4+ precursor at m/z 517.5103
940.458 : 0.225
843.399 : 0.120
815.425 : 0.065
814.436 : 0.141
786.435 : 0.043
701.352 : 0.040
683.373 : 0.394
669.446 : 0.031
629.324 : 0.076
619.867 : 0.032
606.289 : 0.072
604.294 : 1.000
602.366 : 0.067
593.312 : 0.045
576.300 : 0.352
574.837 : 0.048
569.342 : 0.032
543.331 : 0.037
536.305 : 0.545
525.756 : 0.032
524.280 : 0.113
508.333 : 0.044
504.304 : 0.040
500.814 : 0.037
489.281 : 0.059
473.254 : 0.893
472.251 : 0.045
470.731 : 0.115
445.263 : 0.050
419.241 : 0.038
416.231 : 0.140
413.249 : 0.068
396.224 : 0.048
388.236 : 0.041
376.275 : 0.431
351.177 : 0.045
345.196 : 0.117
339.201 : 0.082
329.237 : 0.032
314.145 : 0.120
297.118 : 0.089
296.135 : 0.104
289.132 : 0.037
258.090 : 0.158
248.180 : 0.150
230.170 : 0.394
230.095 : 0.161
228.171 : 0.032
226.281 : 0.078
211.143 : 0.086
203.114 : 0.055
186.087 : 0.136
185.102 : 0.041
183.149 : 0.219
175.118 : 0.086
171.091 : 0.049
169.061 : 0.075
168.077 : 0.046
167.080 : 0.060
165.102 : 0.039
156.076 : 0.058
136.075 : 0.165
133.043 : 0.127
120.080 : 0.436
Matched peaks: 376.275 is y1 +K[TMT6plex] | 536.305 is y2 +C[Carbamidomethyl] | 683.373 is y3 +F | 843.399 is y4 +C[Carbamidomethyl] | 940.458 is y5 +P | 470.731 is y5++ | 345.196 is b1 +[TMT6plex]-D | 416.231 is b2 +A | 473.254 is b3 +G | 604.294 is b4 +M | 701.352 is b5 +P | 814.436 is b6 +I | 388.236 is a2 | 445.263 is a3 | 576.300 is a4 | 786.435 is a6 | 183.149 is int PI-CO | 186.087 is int QG | 211.143 is int PI | 230.095 is int PC[Carbamidomethyl]-CO | 258.090 is int PC[Carbamidomethyl] | 314.145 is int QGQ | 339.201 is int PIQ | 396.224 is int PIQG | 524.280 is int PIQGQ | 120.080 is imm(F) | 133.043 is imm(C(cam)) | 230.170 is tag ion
Ranking:
1) [TMT6plex]-DAGMPIQGQPC[Carbamidomethyl]FC[Carbamidomethyl]K[TMT6plex] (prob. 0.99)
Mods: a TMT 6/10/11-plex tag on the N-terminus, carbamidomethylation on C11, carbamidomethylation on C13 and a TMT 6/10/11-plex tag on K14
Molecular formula: C83[13C]8H145N21[15N]2O25S3
Explained intensity: 76%
Bond coverage: 11 of 13
Measured neutral mass: 2066.012 Da

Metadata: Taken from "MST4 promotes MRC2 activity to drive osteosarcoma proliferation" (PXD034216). Species: Homo sapiens. Sample details: strain: SaOS-2; material: osteosarcoma cells; tmt mix: MST4 overexpression and empty vector control, three replicates each. Digestion was done with trypsin. The mass spectrometer used was Orbitrap Fusion, with HCD as the fragmentation method.